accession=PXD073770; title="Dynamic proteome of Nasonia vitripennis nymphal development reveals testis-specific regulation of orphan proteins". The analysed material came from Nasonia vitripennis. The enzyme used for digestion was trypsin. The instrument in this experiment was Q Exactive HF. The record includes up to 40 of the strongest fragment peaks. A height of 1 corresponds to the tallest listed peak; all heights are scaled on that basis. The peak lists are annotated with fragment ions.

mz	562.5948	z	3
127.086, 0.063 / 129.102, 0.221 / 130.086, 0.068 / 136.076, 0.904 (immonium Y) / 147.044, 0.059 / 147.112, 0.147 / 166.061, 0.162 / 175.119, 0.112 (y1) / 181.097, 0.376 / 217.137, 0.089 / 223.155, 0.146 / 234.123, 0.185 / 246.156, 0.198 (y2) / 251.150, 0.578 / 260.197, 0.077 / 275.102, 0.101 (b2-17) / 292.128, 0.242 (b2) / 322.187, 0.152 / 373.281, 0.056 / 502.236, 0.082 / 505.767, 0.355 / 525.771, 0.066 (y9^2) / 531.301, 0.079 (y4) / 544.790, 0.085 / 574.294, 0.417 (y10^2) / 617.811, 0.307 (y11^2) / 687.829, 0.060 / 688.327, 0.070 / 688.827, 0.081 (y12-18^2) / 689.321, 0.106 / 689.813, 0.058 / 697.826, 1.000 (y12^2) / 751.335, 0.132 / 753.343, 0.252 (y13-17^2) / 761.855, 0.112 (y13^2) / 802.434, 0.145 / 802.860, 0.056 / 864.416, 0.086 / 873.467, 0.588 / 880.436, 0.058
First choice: YQC[+57.0215]SPGLAYDREAR
Confidence: secure
Other possibilities: -
Elemental formula: C71H108N22O24S
Calculated monoisotopic mass: 1684.7628 Da
Precursor mass error: -0.1 ppm
Explained intensity: 48%
Bonds covered: 8 of 13
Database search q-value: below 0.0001
Measured neutral mass: 1684.763 Da
Probable second peptide in the scan: LHAADQDILK, 2+, precursor 562.31. Ions: y1 147.112, b2 251.150, y2 260.197, b3 322.187, y3 373.281, b7 751.335, y7 802.434, b8 864.416, y8 873.467